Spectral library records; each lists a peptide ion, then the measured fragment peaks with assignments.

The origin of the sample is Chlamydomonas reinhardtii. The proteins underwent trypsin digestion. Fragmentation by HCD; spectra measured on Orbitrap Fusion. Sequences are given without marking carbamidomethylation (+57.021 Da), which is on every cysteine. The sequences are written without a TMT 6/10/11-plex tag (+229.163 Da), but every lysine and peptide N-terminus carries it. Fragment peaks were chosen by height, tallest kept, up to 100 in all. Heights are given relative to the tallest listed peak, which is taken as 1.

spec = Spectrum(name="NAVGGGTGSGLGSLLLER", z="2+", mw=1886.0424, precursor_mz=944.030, x=[104.889,104.898,104.945,104.954,152.634,158.091,173.149,173.462,173.481,175.119,204.086,230.171,232.140,269.125,273.212,287.135,301.207,304.161,316.219,344.213,360.199,372.244,376.277,387.255,400.219,414.248,415.251,416.249,417.247,457.334,475.226,485.251,485.327,513.311,514.320,530.330,571.341,574.295,579.312,604.405,607.371,613.822,628.362,632.398,643.418,645.333,670.373,685.384,689.419,716.371,758.445,776.450,786.435,787.468,831.398,843.463,861.540,871.525,885.973,888.539,889.538,894.981,900.548,902.487,913.012,922.022,923.485,926.023,929.028,930.484,932.575,935.026,935.520,957.573,958.568,982.401,987.502,1044.600,1072.587,1073.599,1100.586,1101.626,1157.611,1202.660,1226.630,1244.659,1245.647,1259.712,1260.691,1316.723,1317.703,1329.709,1357.724,1358.744,1373.741,1470.809,1472.815,1543.843,1729.906,1732.932], intensity=[0.27,0.18,0.18,0.11,0.04,0.04,0.04,0.06,0.11,0.45,0.04,0.45,0.15,0.05,0.05,0.06,0.13,0.05,0.11,0.43,0.37,0.30,0.08,0.26,0.08,0.06,0.74,0.05,0.07,0.05,0.45,0.05,0.42,0.06,0.71,0.07,0.18,0.40,0.04,0.05,0.04,0.06,0.13,0.34,0.04,0.35,0.05,0.11,0.12,0.34,0.10,0.31,0.11,0.18,0.37,0.08,0.06,0.14,0.04,0.04,0.35,0.09,0.04,0.04,0.07,0.17,0.07,0.06,0.05,0.13,0.21,0.48,0.95,0.13,0.13,0.08,0.25,0.05,0.04,0.10,0.16,0.22,0.05,0.09,0.12,0.15,0.05,0.12,0.06,0.20,0.09,0.08,0.14,0.05,1.00,0.08,0.33,0.14,0.04,0.04], ion=["","","","","","y1-NH3","","","","y1","","whole tag","","","","y2-NH3","","y2","a1","b1","","","","a2","y3-NH3","","b2","","y3","","","","","y4-NH3","b3","y4","b4","","","","","","b5","","y5","","","b6","","","","","b7","y7","","b8","","","","","","","y8","a9","","","","","","b9","","p-H2O 2+","p-NH3 2+","y9","y9 13C","","b10","y10","","","b11","y11","b12","y12","b13-H2O","b13","","y13","","y14","","","b14","","y15","b15","y16","y17","",""])
Estimated confidence: very high

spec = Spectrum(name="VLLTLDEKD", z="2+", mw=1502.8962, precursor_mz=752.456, x=[105.499,120.081,136.076,149.638,149.974,158.136,173.150,173.472,176.160,186.153,188.106,188.128,188.160,188.234,229.167,230.171,248.181,301.244,328.240,329.239,376.276,414.332,441.330,442.323,457.292,473.331,487.308,491.303,527.412,555.408,556.324,602.332,612.436,619.344,620.347,628.463,638.448,655.454,656.456,671.942,673.894,685.432,685.938,694.453,694.947,729.923,730.448,735.375,741.551,742.954,743.455,744.442,763.407,769.541,792.380,816.472,830.454,847.460,848.459,874.469,875.474,883.571,884.422,884.568,905.476,929.556,931.498,933.534,948.505,949.507,985.609,1000.546,1013.610,1014.627,1018.549,1021.538,1030.641,1042.628,1044.586,1062.592,1090.580,1131.665,1157.662,1174.670,1175.674,1189.631,1213.747,1215.778,1216.757,1231.757,1232.761,1256.718,1274.747,1328.772,1331.794,1332.763,1345.768,1346.778,1349.392,1349.789], intensity=[0.02,0.04,0.03,0.03,0.02,0.02,0.04,0.18,0.10,0.02,0.03,0.02,0.03,0.02,0.03,0.79,0.03,0.38,0.03,0.75,0.08,0.06,0.03,0.67,0.02,0.02,0.04,0.22,0.07,0.54,0.02,0.06,0.03,0.02,0.70,0.02,0.04,0.02,0.36,0.10,0.05,0.02,0.37,0.02,0.18,0.02,0.14,0.37,0.02,0.03,0.33,0.02,0.02,0.17,0.02,0.03,0.02,0.02,0.32,0.02,0.02,0.04,0.02,0.65,0.04,0.03,0.04,0.02,0.04,0.76,0.02,0.02,0.22,0.07,0.04,0.02,0.04,0.05,0.03,0.57,0.02,0.02,0.03,0.04,0.81,0.02,0.09,0.03,0.04,0.02,0.02,0.03,0.21,0.10,0.07,0.02,0.05,1.00,0.02,0.55], ion=["","","","","","","","","","","","","","","","whole tag","","a1","","b1","","a2","","b2","","","internal EK","y2","a3","b3","","y3-H2O","","","y3","a4","b4-H2O","","b4","","","","b8 2+","","","","","y4","","","p-H2O 2+","","","b5","","","y5-H2O","","y5","","","","","b6","","","y6-H2O","","","y6","a7","","b7","","","","","","y7-H2O","y7","","","y8-H2O","","y8","","","","","","","","","","","","","","",""])
Estimated confidence: very high